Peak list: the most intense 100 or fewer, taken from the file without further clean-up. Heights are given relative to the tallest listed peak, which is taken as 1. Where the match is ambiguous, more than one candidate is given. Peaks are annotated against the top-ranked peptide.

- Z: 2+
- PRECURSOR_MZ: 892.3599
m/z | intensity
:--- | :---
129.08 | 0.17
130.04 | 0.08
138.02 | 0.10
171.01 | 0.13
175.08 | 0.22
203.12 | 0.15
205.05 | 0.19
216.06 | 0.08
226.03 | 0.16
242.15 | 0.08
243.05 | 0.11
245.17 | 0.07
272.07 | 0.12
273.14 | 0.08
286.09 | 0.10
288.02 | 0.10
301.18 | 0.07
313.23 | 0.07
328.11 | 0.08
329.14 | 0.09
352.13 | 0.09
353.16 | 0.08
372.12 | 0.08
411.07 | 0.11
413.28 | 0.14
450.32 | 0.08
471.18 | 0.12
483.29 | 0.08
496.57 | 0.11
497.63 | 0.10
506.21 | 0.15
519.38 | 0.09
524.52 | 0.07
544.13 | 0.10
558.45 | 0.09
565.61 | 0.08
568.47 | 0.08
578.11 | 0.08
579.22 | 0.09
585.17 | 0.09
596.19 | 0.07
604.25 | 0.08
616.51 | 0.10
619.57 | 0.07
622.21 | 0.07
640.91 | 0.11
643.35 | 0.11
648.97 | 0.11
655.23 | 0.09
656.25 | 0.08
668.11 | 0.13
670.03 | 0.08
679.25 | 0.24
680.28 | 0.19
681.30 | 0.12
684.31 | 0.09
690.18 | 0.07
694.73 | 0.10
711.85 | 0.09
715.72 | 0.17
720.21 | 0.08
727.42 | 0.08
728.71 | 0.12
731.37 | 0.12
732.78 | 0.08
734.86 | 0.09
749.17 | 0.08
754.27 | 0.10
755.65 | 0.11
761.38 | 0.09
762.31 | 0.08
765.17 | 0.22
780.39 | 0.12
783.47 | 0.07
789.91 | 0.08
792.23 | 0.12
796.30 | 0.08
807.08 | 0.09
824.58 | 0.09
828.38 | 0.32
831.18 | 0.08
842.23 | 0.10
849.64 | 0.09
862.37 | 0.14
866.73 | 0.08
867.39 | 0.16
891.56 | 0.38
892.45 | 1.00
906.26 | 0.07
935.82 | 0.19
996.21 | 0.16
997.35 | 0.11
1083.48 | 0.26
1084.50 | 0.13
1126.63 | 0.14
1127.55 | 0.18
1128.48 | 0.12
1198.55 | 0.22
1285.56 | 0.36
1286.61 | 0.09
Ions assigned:
175.08 → y1
205.05 → b2
352.13 → b3
471.18 → a4
604.25 → y6-H2O
622.21 → y6
643.35 → y13^2+
679.25 → y7
780.39 → y8
867.39 → y9
1083.48 → y11
1084.50 → y11 13C
1198.55 → y12
1285.56 → y13
1286.61 → y13 13C
Best match: FGM[Oxidation]FSDSESTGGSSESR, probability 99%
Elemental formula: C71H106N20O32S | Explained intensity: 19% | From protein: Rho GTPase-activating protein 29 (Arhgap29, Q8CGF1) | Protein positions: 537-553 | Measured neutral mass: 1782.705 Da

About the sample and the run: Species of origin: Mus musculus. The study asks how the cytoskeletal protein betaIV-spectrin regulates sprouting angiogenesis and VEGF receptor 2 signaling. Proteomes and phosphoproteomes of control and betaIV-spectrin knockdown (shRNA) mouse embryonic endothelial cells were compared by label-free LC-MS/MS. Note that the instrument was Orbitrap Fusion Lumos. The fragment scans are low resolution (about ±0.5 m/z).